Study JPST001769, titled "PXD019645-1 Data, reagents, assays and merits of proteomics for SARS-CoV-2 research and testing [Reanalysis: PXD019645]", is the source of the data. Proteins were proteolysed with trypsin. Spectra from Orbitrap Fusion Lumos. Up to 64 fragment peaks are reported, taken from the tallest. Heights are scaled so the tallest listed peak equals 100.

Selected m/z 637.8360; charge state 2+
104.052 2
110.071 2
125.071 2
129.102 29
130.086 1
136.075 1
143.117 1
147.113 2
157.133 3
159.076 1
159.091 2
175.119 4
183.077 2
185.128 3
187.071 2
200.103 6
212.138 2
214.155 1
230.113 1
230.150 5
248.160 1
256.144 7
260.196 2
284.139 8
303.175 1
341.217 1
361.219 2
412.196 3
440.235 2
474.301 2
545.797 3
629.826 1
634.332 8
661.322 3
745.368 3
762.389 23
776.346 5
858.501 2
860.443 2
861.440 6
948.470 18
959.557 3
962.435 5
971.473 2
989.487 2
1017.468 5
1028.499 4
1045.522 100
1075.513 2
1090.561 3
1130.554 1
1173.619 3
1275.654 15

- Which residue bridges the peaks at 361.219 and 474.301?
  The residue matching the gap of 113.082 is leucine or isoleucine (L/I), residue mass 113.084.

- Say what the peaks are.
  175.119,y1 +R
361.219,y3 +SV
474.301,y4 +L
634.332,y5 +C[Carbamidomethyl]
762.389,y6 +Q
948.470,y7 +W
1045.522,y8 +P
1173.619,y9 +K
230.150,b2 +TK
745.368,y6-NH3
1028.499,y8-NH3
212.138,b2-H2O
256.144,internal PW-CO
284.139,internal PW
412.196,internal PWQ
159.091,imm(W)

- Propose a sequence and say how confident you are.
  TKPWQC[Carbamidomethyl]LSVR, 99%

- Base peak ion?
  Identity of m/z 1045.522: y8 - the last 8 residues (PWQCLSVR), charge 1+.